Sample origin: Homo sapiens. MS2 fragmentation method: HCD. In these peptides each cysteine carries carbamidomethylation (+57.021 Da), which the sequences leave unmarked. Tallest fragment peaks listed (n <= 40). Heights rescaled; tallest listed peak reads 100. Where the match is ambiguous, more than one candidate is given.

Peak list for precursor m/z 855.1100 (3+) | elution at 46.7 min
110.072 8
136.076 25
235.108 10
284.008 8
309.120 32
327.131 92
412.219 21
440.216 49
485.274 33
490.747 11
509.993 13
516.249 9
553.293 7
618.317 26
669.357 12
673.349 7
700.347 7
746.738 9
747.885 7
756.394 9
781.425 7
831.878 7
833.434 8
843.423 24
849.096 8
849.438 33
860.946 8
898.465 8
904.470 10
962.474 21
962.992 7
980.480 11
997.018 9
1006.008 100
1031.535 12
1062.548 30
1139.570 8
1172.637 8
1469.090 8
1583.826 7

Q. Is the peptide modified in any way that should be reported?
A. Yes, namely cyclisation to pyroglutamate on the N-terminus.

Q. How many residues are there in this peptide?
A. 25 residues.

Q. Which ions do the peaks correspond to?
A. 110.07 imm. H | 309.12 b(3)-H2O | 327.13 b(3) | 412.22 a(4) | 440.22 b(4) | 485.27 y(5) | 490.75 y(10)^2+ | 553.29 b(5) | 669.36 y(7) | 700.35 b(13)^2+ | 747.89 y(15)^2+ | 756.39 y(8) | 843.42 y(9) | 849.10 precursor-H2O^3+ | 849.44 precursor-NH3^3+ | 860.95 b(16)^2+ | 898.47 y(18)^2+ | 904.47 b(17)^2+ | 980.48 y(10) | 1006.01 y(20)^2+ | 1062.55 y(21)^2+ | 1583.83 b(15)

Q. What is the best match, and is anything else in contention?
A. (pyro)-QSQLISQMGIRSSIAHSSPSPPGSK
Match probability: 0.99

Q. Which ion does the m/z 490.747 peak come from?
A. At m/z 490.747: y(10)^2+, corresponding to the last 10 residues (HSSPSPPGSK), charge 2+.

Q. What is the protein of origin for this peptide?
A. TOX high mobility group box family member 2 (TOX2, Q96NM4), residues 182 to 206.

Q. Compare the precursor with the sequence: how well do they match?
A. The theoretical value, m/z 855.1026, yields a relative error of +8.6 ppm.